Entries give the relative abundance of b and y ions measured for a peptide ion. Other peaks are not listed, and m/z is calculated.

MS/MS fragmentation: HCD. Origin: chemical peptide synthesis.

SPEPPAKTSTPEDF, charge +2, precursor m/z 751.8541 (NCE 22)
166.086|5 (y1)
185.092|16 (b2)
281.113|19 (y2)
314.135|58 (b3)
410.156|1 (y3)
411.187|5 (b4)
498.753|1 (b10++)
507.209|83 (y4)
546.764|4 (y10++)
547.280|4 (b11++)
579.277|3 (b6)
595.290|100 (y11++)
608.256|5 (y5)
611.801|16 (b12++)
659.812|8 (y12++)
669.315|61 (b13++)
695.288|1 (y6)
707.372|3 (b7)
708.338|4 (y13++)
796.336|2 (y7)
808.420|2 (b8)
895.452|2 (b9)
924.431|2 (y8)
995.468|1 (y9)
996.500|39 (b10)
1092.521|8 (y10)
1189.573|31 (y11)
1222.595|7 (b12)
1318.616|4 (y12)
1337.622|2 (b13)

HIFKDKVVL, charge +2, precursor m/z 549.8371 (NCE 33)
132.102|18 (y1)
231.170|33 (y2)
251.150|100 (b2)
385.221|30 (b6++)
398.219|13 (b3)
434.756|77 (b7++)
458.334|4 (y4)
484.290|89 (b8++)
526.314|7 (b4)
573.361|6 (y5)
641.341|10 (b5)
701.456|6 (y6)
769.436|17 (b6)
848.524|39 (y7)
868.504|21 (b7)
961.608|8 (y8)

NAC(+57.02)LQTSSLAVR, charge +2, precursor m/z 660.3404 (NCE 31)
175.119|13 (y1)
186.087|18 (b2)
274.187|6 (y2)
345.224|12 (y3)
346.118|58 (b3)
458.309|5 (y4)
459.202|6 (b4)
487.785|1 (y9++)
545.341|14 (y5)
567.800|4 (y10++)
587.261|3 (b5)
632.373|37 (y6)
688.308|1 (b6)
733.420|80 (y7)
861.479|100 (y8)
974.563|64 (y9)
1134.594|36 (y10)
1205.631|1 (y11)

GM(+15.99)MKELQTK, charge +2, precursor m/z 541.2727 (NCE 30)
147.113|100 (y1)
205.064|38 (b2)
248.160|40 (y2)
376.219|19 (y3)
439.244|19 (y7++)
489.303|21 (y4)
512.762|21 (y8++)
593.242|7 (b5)
618.346|51 (y5)
706.326|9 (b6)
746.441|40 (y6)
834.385|11 (b7)
877.481|36 (y7)
935.432|20 (b8)

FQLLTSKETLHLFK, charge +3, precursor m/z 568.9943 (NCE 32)
147.113|51 (y1)
276.134|100 (b2)
294.181|39 (y2)
389.218|14 (b3)
407.265|14 (y3)
508.300|11 (y8++)
544.324|20 (y4)
551.816|14 (y9++)
602.340|49 (y10++)
603.350|17 (b5)
649.859|10 (b11++)
658.882|36 (y11++)
706.401|12 (b12++)
715.424|87 (y12++)
758.456|13 (y6)
779.454|10 (y13++)
779.935|8 (b13++)
887.499|25 (y7)
1015.594|7 (y8)
1102.625|19 (y9)
1203.673|23 (y10)

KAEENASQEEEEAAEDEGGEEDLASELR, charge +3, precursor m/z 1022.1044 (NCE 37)
175.119|52 (y1)
200.139|6 (b2)
288.203|80 (y2)
329.182|13 (b3)
417.246|19 (y3)
429.701|1 (b8++)
458.225|14 (b4)
494.223|15 (b9++)
504.278|66 (y4)
558.744|9 (b10++)
572.267|11 (b5)
575.315|66 (y5)
623.265|12 (b11++)
643.305|35 (b6)
687.786|7 (b12++)
688.399|100 (y6)
723.305|4 (b13++)
730.337|25 (b7)
803.426|47 (y7)
823.345|6 (b15++)
858.395|35 (b8)
932.468|53 (y8)
987.438|32 (b9)
1061.511|19 (y9)
1116.480|28 (b10)
1118.532|46 (y10)
1175.554|96 (y11)
1245.499|19 (b23++)
1245.523|19 (b11)
1304.596|33 (y12)
1374.566|9 (b12)
1419.623|33 (y13)
1445.597|7 (b27++)
1445.603|7 (b13)
1516.640|3 (b14)
1548.666|15 (y14)
1619.703|11 (y15)
1690.740|4 (y16)

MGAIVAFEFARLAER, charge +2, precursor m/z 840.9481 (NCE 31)
175.119|93 (y1)
189.069|18 (b2)
260.106|100 (b3)
304.162|5 (y2)
373.190|48 (b4)
375.199|9 (y3)
431.748|20 (y7++)
472.259|16 (b5)
488.283|15 (y4)
496.270|4 (y8++)
543.296|10 (b6)
569.804|6 (y9++)
597.310|2 (b11++)
605.322|12 (y10++)
644.384|2 (y5)
654.857|14 (y11++)
689.371|1 (b13++)
690.364|4 (b7)
711.399|12 (y12++)
715.421|3 (y6)
746.917|10 (y13++)
753.892|1 (b14++)
775.428|9 (y14++)
862.489|12 (y7)
966.475|1 (b9)
991.532|4 (y8)
1138.600|7 (y9)
1193.614|21 (b11)
1209.637|11 (y10)
1306.698|2 (b12)
1308.706|8 (y11)
1506.777|26 (b14)

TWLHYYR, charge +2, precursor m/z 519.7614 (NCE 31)
175.119|10 (y1)
288.134|56 (b2)
319.656|37 (y4++)
338.182|9 (y2)
376.198|28 (y5++)
401.218|2 (b3)
469.238|13 (y6++)
501.246|36 (y3)
538.277|3 (b4)
638.305|78 (y4)
701.341|1 (b5)
751.389|100 (y5)
937.468|4 (y6)

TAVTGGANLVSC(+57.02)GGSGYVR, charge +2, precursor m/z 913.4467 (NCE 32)
173.092|44 (b2)
175.119|13 (y1)
272.160|18 (b3)
274.187|5 (y2)
373.208|8 (b4)
430.230|2 (b5)
437.251|3 (y3)
487.251|4 (b6)
494.272|6 (y4)
558.288|5 (b7)
581.304|5 (y5)
638.326|5 (y6)
672.331|6 (b8)
695.347|19 (y7)
777.870|2 (y16++)
785.415|11 (b9)
855.378|21 (y8)
942.410|100 (y9)
1041.478|59 (y10)
1154.562|19 (y11)
1268.605|24 (y12)
1339.642|10 (y13)
1396.664|13 (y14)
1453.685|26 (y15)
1554.733|18 (y16)
1653.801|2 (y17)

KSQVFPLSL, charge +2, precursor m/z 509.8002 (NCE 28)
132.102|40 (y1)
216.134|1 (b2)
219.134|99 (y2)
295.668|8 (b5++)
332.218|2 (y3)
344.193|29 (b3)
344.195|29 (b6++)
400.737|1 (b7++)
429.271|28 (y4)
443.261|17 (b4)
444.253|9 (b8++)
576.339|13 (y5)
590.330|87 (b5)
687.382|8 (b6)
800.466|100 (b7)
887.499|35 (b8)

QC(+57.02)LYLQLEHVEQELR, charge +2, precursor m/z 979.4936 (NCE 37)
175.119|28 (y1)
288.203|44 (y2)
289.096|79 (b2)
402.181|67 (b3)
417.246|4 (y3)
455.741|12 (y7++)
545.304|46 (y4)
565.244|12 (b4)
640.833|4 (y10++)
674.347|45 (y5)
773.415|39 (y6)
778.907|4 (y12++)
910.474|100 (y7)
1039.517|76 (y8)
1152.601|98 (y9)
1280.659|81 (y10)
1393.743|81 (y11)
1556.807|50 (y12)
1669.891|12 (y13)

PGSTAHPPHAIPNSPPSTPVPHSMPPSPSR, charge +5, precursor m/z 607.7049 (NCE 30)
155.081|3 (b2)
175.119|4 (y1)
242.114|3 (b3)
320.674|34 (y6++)
441.714|38 (b9++)
446.236|4 (y4)
455.562|7 (b14+++)
477.233|96 (b10++)
487.913|3 (b15+++)
533.775|99 (b11++)
543.289|29 (y5)
546.766|55 (y10++)
551.257|35 (b6)
557.615|48 (y16+++)
639.323|29 (b13++)
640.341|93 (y6)
644.827|18 (y12++)
682.839|33 (b14++)
695.351|12 (y13++)
731.365|5 (b15++)
738.867|16 (y14++)
771.382|18 (y7)
787.393|100 (y15++)
796.402|5 (y23+++)
835.920|29 (y16++)
858.414|30 (y8)
882.422|6 (b9)
953.459|17 (b10)
995.473|7 (y9)
1066.543|67 (b11)
1092.526|56 (y10)
1288.647|12 (y12)

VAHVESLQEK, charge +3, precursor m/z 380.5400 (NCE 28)
147.113|12 (y1)
171.113|2 (b2)
202.611|1 (y3++)
259.153|4 (y4++)
268.645|6 (b5++)
276.155|12 (y2)
302.669|2 (y5++)
308.172|43 (b3)
312.161|4 (b6++)
404.214|20 (y3)
407.240|10 (b4)
485.254|31 (y8++)
517.298|14 (y4)
520.772|100 (y9++)
536.283|11 (b5)
604.330|29 (y5)
623.315|26 (b6)
733.373|22 (y6)
832.441|38 (y7)

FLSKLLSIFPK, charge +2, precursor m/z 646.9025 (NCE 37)
147.113|20 (y1)
244.166|100 (y2)
261.160|24 (b2)
348.192|8 (b3)
391.234|24 (y3)
516.826|8 (y9++)
573.368|3 (y10++)
589.371|11 (b5)
591.350|15 (y5)
702.455|5 (b6)
704.434|22 (y6)
789.487|17 (b7)
817.518|23 (y7)
902.571|5 (b8)
945.613|8 (y8)
1032.645|26 (y9)